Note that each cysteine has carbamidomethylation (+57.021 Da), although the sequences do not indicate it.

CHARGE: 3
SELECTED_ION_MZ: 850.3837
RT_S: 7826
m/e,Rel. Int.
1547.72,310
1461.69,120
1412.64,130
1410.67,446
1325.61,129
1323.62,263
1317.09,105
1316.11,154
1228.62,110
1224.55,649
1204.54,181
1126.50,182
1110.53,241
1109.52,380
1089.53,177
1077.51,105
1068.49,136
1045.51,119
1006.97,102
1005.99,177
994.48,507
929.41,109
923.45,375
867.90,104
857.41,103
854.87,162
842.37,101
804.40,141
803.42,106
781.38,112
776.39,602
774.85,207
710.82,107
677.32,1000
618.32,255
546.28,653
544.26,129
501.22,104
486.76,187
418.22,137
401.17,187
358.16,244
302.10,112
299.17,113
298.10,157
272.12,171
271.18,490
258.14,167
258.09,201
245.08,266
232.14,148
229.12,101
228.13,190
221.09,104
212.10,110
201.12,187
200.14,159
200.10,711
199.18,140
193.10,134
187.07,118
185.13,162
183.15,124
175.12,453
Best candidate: AAGVDEIWCHSVN[+0.9840]DAFVMGAWGR, near certain
Modified residues: deamidation on N13
Formula: C112H161N31O34S2
Precursor mass error: +1.1 ppm
Matched intensity: 62%
Cleavages seen: 16 of 22
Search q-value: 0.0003
From protein: Glutathione-dependent peroxiredoxin (Rmet_3122, Q1LIN2)
Protein positions: 72-94
Species: Cupriavidus metallidurans
Order not fixed by the main ion series: A1-G3, E6-C9, G19-A20
Peak annotations:
175.12,y_1
187.07,int DA
200.10,b_3
228.13,int AGV
232.14,y_2
245.08,int DE
271.18,a_4
272.12,int GVD
298.10,int CH
299.17,b_4
302.10,int N[+0.9840]DA
358.16,int DEI
401.17,int GVDE
418.22,y_3
546.28,y_5
677.32,y_6
776.39,y_7
923.45,y_8
994.48,y_9
1068.49,y_18^2
1109.52,y_10
1224.55,y_11
1323.62,y_12
1325.61,b_12
1410.67,y_13
1547.72,y_14

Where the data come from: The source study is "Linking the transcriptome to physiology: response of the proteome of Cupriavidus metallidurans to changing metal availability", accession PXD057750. The sample is from Cupriavidus metallidurans CH34. Sample conditions: medium: Tris-buffered mineral salt medium with sodium gluconate. Protease: trypsin. Mass spectrometer Orbitrap Exploris 480, fragmentation HCD.